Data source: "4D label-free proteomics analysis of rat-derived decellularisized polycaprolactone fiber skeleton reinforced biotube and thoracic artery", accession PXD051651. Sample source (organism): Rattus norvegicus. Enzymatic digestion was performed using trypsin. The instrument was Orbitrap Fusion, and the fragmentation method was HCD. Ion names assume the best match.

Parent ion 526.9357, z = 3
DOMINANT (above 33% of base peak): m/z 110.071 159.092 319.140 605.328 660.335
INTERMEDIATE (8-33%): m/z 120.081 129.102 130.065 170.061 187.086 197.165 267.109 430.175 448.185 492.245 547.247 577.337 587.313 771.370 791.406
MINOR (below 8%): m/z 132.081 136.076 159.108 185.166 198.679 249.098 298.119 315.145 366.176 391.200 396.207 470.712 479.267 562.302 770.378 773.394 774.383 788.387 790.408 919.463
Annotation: [(319.140, "y2 +HY"), (448.185, "y3 +E"), (547.247, "y4 +V"), (660.335, "y5 +L"), (788.387, "y6 +Q"), (391.200, "b3 +KFD"), (492.245, "b4 +T"), (605.328, "b5 +L"), (791.406, "b6 +W"), (396.207, "b6^2"), (919.463, "b7 +Q"), (430.175, "y3-18"), (770.378, "y6-18"), (771.370, "y6-17"), (587.313, "b5-18"), (773.394, "b6-18"), (774.383, "b6-17"), (577.337, "a5"), (249.098, "internal-EH-18"), (267.109, "internal-EH"), (315.145, "internal-WQ"), (366.176, "internal-VEH"), (110.071, "Imm-H"), (120.081, "Imm-F"), (136.076, "Imm-Y"), (159.092, "Imm-W")]
Candidate: KFDTLWQLVEHY
Est. probability: 0.99
Molecular formula: C76H107N17O20; Monoisotopic mass: 1577.7878 Da; Explained intensity: 78%; Backbone bonds with an ion: 8 of 11; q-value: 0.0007; Neutral mass: 1577.785 Da